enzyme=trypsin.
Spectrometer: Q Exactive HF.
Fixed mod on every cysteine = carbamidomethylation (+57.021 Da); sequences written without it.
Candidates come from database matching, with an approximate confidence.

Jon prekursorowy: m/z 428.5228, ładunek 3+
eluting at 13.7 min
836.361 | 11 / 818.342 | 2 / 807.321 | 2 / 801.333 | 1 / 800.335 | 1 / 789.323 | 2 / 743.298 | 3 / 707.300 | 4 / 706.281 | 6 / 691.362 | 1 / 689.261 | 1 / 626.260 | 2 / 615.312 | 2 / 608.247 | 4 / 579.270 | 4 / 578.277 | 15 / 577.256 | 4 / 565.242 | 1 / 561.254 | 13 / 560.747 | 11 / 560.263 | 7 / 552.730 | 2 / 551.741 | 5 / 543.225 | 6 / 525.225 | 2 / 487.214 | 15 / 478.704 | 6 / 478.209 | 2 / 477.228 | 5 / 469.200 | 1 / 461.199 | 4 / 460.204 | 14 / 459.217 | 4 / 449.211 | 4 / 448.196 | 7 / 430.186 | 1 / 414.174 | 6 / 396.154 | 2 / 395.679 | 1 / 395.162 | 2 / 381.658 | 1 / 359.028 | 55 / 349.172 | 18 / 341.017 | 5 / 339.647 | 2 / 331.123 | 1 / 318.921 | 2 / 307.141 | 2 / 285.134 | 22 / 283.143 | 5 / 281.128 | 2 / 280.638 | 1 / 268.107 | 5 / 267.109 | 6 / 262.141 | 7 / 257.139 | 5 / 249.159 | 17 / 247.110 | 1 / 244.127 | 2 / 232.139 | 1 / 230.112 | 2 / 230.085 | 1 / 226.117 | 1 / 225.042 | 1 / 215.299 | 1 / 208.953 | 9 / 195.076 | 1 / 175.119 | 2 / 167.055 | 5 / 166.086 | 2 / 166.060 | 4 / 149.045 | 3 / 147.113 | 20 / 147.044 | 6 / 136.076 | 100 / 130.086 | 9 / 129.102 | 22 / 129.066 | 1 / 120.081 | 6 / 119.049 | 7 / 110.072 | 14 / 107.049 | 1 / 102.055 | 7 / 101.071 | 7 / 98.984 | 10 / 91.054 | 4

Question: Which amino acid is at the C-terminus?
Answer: That is lysine (K).

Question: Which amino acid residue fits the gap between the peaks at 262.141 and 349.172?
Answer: The residue mass of serine (S) is 87.032, which matches the gap of 87.031.

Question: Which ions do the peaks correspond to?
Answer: 101.071: immonium Q; 102.055: immonium E; 110.072: immonium H; 120.081: immonium F; 129.102: y1-H2O; 130.086: y1-NH3; 136.076: immonium Y; 147.113: y1; 166.086: y3-H2O^2+; 230.112: y4-H2O^2+; 244.127: y2-H2O; 257.139: int FH-CO; 262.141: y2; 267.109: int HE; 280.638: y5-H2O^2+; 281.128: y5-NH3^2+; 283.143: a2; 285.134: int FH; 331.123: int QSD; 349.172: y3; 395.162: b6-H2O^2+; 414.174: int FHE; 430.186: b3-H2O; 448.196: b3; 459.217: y4-H2O; 460.204: y4-NH3; 477.228: y4; 478.209: y8-H2O^2+; 478.704: y8-NH3^2+; 487.214: y8^2+; 551.741: y9-H2O^2+; 560.263: y5-H2O; 560.747: y9^2+; 561.254: y5-NH3; 578.277: y5; 706.281: b5; 789.323: b6-H2O; 807.321: b6; 836.361: y7

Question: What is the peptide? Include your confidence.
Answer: YFHEETQSDK, firm, 99%